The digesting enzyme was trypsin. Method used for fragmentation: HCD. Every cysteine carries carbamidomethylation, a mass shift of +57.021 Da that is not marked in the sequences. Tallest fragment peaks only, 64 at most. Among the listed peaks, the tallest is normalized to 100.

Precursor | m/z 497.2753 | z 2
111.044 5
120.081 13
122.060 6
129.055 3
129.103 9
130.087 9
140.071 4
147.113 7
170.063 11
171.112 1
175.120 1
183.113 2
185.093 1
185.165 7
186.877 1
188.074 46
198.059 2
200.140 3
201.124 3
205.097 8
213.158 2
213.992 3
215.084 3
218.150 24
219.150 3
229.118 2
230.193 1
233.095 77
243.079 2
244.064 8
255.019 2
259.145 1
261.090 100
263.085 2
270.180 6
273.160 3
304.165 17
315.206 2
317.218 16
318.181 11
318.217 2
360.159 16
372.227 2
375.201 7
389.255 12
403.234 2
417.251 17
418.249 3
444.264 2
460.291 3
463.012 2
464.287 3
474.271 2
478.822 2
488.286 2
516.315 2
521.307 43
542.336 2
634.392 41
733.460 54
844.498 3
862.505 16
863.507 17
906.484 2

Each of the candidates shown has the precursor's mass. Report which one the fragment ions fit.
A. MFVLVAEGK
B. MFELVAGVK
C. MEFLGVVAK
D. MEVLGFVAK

D fits best.

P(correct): 0.99
Matched peaks: 120.081 -> imm F; 129.103 -> y1-H2O; 130.087 -> y1-NH3; 147.113 -> y1; 171.112 -> int(LG); 185.165 -> int(VL-CO); 200.140 -> y2-H2O; 201.124 -> y2-NH3; 205.097 -> int(GF); 213.158 -> int(VL); 218.150 -> y2; 229.118 -> int(EV); 233.095 -> a2; 243.079 -> b2-H2O; 261.090 -> b2; 270.180 -> int(VLG); 304.165 -> int(GFV); 317.218 -> y3; 318.181 -> int(LGF); 360.159 -> b3; 375.201 -> int(GFVA); 417.251 -> int(VLGF); 464.287 -> y4; 521.307 -> y5; 634.392 -> y6; 733.460 -> y7; 844.498 -> y8-H2O; 862.505 -> y8; 863.507 -> y8 isotope